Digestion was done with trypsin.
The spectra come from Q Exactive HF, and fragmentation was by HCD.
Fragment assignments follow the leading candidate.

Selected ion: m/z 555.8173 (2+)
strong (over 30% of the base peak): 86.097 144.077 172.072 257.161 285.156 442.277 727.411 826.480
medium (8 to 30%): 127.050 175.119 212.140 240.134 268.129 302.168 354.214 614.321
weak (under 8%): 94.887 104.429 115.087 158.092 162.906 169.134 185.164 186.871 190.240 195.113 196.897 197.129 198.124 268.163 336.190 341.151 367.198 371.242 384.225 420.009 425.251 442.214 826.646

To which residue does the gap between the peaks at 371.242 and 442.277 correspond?
The gap equals 71.035 and corresponds to alanine (A), which has a residue mass of 71.037.

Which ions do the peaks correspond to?
175.119 y1 +R, 371.242 y3 +PV, 442.277 y4 +A, 614.321 y6 +GD, 727.411 y7 +I, 826.480 y8 +V, 172.072 b1 +[Carbamidomethyl]-N, 285.156 b2 +I, 384.225 b3 +V, 158.092 y1-NH3, 354.214 y3-NH3, 425.251 y4-NH3, 268.129 b2-NH3, 367.198 b3-NH3, 144.077 a1, 257.161 a2, 169.134 internal-PV-CO, 197.129 internal-PV, 86.097 immonium L/I

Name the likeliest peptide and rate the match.
[Carbamidomethyl]-NIVIGDAPVR
Probability correct: 85%
Close rivals: anything else (prob. 15%)

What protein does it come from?
(thale cress) hypothetical protein (AT9943_LOCUS9247, A0A7G2EGW6), residues 929 to 938 (other genes whose proteins hold it: 5).

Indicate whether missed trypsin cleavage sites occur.
None.

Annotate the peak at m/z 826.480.
The ion at m/z 826.480 is y8, corresponding to the last 8 residues (VIGDAPVR), charge 1+.